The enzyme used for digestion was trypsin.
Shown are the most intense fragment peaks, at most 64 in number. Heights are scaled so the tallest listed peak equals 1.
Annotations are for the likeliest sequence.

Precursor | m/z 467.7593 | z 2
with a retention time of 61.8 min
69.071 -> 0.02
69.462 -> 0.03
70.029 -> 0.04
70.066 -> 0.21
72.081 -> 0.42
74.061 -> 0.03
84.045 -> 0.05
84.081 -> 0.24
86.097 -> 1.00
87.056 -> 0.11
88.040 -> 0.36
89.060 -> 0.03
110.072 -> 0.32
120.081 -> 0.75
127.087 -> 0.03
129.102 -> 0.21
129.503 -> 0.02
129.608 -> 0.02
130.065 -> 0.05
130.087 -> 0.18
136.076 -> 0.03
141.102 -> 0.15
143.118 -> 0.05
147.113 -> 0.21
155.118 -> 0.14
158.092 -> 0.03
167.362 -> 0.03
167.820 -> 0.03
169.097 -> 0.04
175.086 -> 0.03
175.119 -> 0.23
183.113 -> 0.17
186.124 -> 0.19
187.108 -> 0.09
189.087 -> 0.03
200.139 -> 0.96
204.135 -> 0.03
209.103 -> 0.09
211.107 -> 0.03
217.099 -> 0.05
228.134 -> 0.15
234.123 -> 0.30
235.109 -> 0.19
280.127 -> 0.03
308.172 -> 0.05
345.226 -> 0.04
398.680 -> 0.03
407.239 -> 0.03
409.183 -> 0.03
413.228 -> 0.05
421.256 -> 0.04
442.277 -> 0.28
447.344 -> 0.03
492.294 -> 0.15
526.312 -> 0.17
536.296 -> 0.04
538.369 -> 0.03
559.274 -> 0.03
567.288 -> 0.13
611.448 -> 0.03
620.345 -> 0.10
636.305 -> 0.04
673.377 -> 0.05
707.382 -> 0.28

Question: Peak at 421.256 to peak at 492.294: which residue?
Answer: The step is 71.038; alanine (A) has residue mass 71.037 and matches it.

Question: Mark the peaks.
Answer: 175.119 = y(1) +R; 421.256 = y(3) +FV; 492.294 = y(4) +A; 707.382 = y(6) +SQ; 228.134 = b(2) +NL; 158.092 = y(1)-NH3; 211.107 = b(2)-NH3; 87.056 = a(1); 200.139 = a(2); 72.081 = Imm-V; 84.045 = Imm-Q-NH3; 86.097 = Imm-L/I; 120.081 = Imm-F

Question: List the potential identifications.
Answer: NLSQAFVR - probable